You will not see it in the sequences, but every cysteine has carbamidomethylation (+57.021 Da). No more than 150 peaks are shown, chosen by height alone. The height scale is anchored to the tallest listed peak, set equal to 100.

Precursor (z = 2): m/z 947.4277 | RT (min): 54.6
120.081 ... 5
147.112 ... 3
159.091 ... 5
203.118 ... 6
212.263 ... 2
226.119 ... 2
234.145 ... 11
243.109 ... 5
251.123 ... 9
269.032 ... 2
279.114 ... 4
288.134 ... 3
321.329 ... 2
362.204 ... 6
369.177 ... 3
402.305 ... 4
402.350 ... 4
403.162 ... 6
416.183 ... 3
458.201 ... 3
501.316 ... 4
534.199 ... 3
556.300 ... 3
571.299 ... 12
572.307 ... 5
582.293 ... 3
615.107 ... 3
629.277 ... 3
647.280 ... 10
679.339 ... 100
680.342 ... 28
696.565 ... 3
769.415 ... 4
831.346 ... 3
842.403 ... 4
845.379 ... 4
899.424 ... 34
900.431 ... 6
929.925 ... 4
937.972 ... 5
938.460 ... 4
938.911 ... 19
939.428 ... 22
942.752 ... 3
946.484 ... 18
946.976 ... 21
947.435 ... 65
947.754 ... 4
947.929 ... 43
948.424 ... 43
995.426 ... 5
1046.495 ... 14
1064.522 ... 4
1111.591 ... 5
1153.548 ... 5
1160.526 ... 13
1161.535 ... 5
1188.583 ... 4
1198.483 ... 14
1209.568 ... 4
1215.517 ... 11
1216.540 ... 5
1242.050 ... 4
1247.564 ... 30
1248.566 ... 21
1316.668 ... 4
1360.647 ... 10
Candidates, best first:
- WTDMLSNFGYPGYQSK (99%)
Precursor error: +0.3 ppm
Share of listed intensity explained: 52%
From protein: Metalloproteinase inhibitor 3 (TIMP3, P35625)
Protein's organism: Homo sapiens
Annotated peaks:
y1: 147.112
y2: 234.145
y3: 362.204
y5: 582.293
y6: 679.339
y7: 842.403
y8: 899.424
y9: 1046.495
y10: 1160.526
y11: 1247.564
y12: 1360.647
b2: 288.134
b3: 403.162
b4: 534.199
b5: 647.280
b8: 995.426
b10: 1215.517
y15-H2O(2+): 845.379
b5-H2O: 629.277
b7-NH3: 831.346
b10-NH3: 1198.483
parent-NH3(2+): 938.911
imm. F: 120.081
imm. W: 159.091
y6 iso1: 680.342
y8 iso1: 900.431
y10 iso1: 1161.535
y11 iso1: 1248.566

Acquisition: The biological source of the sample is Homo sapiens. Peptide fragmentation: HCD.